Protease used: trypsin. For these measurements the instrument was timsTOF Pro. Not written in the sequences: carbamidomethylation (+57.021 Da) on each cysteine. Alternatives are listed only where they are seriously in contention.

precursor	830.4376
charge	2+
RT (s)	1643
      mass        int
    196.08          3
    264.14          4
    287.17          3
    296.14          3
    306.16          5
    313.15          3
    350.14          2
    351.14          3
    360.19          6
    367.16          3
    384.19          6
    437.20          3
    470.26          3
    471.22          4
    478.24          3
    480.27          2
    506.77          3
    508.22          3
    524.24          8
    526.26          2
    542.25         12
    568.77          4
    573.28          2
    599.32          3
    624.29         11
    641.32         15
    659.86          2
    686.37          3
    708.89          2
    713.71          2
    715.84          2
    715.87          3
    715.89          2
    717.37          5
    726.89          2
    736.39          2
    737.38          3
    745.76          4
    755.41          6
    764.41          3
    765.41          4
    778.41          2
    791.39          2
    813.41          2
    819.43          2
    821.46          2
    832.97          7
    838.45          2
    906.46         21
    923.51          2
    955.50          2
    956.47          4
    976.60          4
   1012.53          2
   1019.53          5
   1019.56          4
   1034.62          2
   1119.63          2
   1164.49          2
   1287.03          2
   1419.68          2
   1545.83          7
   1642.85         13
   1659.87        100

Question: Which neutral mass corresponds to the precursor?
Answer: Using (m/z − 1.00728) × 2, the mass is 1658.861 Da.

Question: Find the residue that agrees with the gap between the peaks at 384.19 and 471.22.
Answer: The interval measures 87.03 and matches serine (S), residue mass 87.03.

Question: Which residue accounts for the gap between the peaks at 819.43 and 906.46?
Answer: The gap comes to 87.03. The residue that fits is serine (S), residue mass 87.03.

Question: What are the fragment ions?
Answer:
306.16	y2+
313.15	b3+
367.16	b4-NH3+
384.19	b4+
471.22	b5+
478.24	y4+
524.24	b6-H2O+
542.25	b6+
624.29	b7-NH3+
641.32	b7+
715.89	y14-H2O++
736.39	b8-H2O+
737.38	b8-NH3+
764.41	y15-H2O++
819.43	y7+
906.46	y8+
956.47	b10+
1019.56	y9+
1545.83	y15+
1659.87	precursor+

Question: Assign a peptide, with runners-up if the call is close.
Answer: NPTASAVISDIITAMR (confidence 0.99)

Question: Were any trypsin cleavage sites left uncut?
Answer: It has none.

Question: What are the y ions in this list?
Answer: y2, y4, y7, y8, y9 and y15.